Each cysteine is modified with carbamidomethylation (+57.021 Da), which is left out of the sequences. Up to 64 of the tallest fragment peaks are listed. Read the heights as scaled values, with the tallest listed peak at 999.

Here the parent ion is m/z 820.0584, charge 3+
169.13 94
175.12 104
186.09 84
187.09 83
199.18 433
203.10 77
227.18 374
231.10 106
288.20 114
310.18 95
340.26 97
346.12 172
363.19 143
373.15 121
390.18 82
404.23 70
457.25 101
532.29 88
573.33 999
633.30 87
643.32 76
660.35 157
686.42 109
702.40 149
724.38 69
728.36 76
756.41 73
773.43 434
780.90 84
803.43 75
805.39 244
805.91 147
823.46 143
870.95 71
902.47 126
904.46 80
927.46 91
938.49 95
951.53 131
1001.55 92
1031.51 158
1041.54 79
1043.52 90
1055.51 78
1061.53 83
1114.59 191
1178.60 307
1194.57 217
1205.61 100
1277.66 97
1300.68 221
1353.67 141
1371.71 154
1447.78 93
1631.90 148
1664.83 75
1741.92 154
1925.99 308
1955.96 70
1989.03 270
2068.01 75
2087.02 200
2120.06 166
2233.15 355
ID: ADWCGQLQQAWYQHIPLSEK
Est. probability: 0.99
Also possible: none
Chemical formula: C111H160N30O32S
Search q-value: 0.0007
Observed mass: 2457.153 Da
Order not shown by the fragments: A1-W3, G5-Q6, L7-Q9, P16-L17, S18-K20
Peak labels:
169.13 94 unknown
175.12 104 unknown
186.09 84 unknown
187.09 83 unknown
199.18 433 unknown
203.10 77 unknown
227.18 374 unknown
231.10 106 unknown
288.20 114 unknown
310.18 95 unknown
340.26 97 unknown
346.12 172 internal-CGQ
363.19 143 y3
373.15 121 b3
390.18 82 unknown
404.23 70 unknown
457.25 101 unknown
532.29 88 unknown
573.33 999 y5
633.30 87 unknown
643.32 76 unknown
660.35 157 unknown
686.42 109 y6
702.40 149 unknown
724.38 69 unknown
728.36 76 unknown
756.41 73 unknown
773.43 434 unknown
780.90 84 unknown
803.43 75 unknown
805.39 244 unknown
805.91 147 y13-NH3^2
823.46 143 y7
870.95 71 y14^2
902.47 126 unknown
904.46 80 unknown
927.46 91 unknown
938.49 95 unknown
951.53 131 y8
1001.55 92 unknown
1031.51 158 unknown
1041.54 79 unknown
1043.52 90 y17^2
1055.51 78 unknown
1061.53 83 unknown
1114.59 191 y9
1178.60 307 unknown
1194.57 217 unknown
1205.61 100 unknown
1277.66 97 unknown
1300.68 221 y10
1353.67 141 y11-H2O
1371.71 154 y11
1447.78 93 unknown
1631.90 148 unknown
1664.83 75 unknown
1741.92 154 unknown
1925.99 308 y16
1955.96 70 unknown
1989.03 270 unknown
2068.01 75 y17-H2O
2087.02 200 unknown
2120.06 166 unknown
2233.15 355 unknown

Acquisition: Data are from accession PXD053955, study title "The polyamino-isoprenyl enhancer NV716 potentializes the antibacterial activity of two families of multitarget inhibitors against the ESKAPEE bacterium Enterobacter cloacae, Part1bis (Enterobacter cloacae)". The sample derives from Enterobacter cloacae. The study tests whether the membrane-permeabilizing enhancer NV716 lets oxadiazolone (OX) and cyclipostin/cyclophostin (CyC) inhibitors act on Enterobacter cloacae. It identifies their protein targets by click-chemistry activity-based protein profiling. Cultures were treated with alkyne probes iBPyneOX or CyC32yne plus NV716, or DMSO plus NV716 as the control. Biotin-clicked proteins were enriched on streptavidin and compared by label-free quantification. Sample conditions: strain: ATCC 23355; material: cell lysate; extract: streptavidin enrichment of click-labelled proteins. Protease for the digest: trypsin. The experiment used Q Exactive Plus as its mass spectrometer. Processing: isotope clusters collapsed and converted to charge 1; other peaks left as measured.